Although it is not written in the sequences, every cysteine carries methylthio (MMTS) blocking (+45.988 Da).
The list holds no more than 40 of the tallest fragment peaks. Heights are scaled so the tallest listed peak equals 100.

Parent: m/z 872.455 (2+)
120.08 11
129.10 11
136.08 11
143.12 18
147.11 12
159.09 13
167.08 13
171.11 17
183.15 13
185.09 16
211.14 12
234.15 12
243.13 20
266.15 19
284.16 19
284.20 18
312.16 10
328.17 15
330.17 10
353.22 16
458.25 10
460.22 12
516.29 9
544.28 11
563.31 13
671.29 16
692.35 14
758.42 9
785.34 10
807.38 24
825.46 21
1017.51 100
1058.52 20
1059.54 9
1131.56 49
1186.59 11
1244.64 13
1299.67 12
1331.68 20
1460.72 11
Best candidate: GIIESLNPIDETDLSK (0.99)
Mods: none; Theoretical neutral mass: 1742.8938 Da; Matched intensity: 61%; Protein match: Ubiquitin-conjugating enzyme E2-21 kDa (PEX4, P29340); Position in protein: 45-60; Precursor neutral mass: 1742.895 Da
Fragment ions:
120.08 11 unassigned
129.10 11 y1-H2O
136.08 11 unassigned
143.12 18 a2
147.11 12 y1
159.09 13 unassigned
167.08 13 unassigned
171.11 17 b2
183.15 13 internal PI-CO
185.09 16 unassigned
211.14 12 internal PI
234.15 12 y2
243.13 20 internal IE
266.15 19 unassigned
284.16 19 unassigned
284.20 18 b3
312.16 10 internal IES-H2O
328.17 15 unassigned
330.17 10 internal IES
353.22 16 unassigned
458.25 10 unassigned
460.22 12 unassigned
516.29 9 unassigned
544.28 11 unassigned
563.31 13 y5
671.29 16 internal PIDETD
692.35 14 y6
758.42 9 unassigned
785.34 10 unassigned
807.38 24 y7
825.46 21 unassigned
1017.51 100 y9
1058.52 20 unassigned
1059.54 9 unassigned
1131.56 49 y10
1186.59 11 unassigned
1244.64 13 y11
1299.67 12 unassigned
1331.68 20 y12
1460.72 11 y13

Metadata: The sample was obtained from Saccharomyces cerevisiae. Experimental condition: material: mitochondria; method: Orbitrap Exploris 480, DDA positive mode. Protein cleavage by trypsin.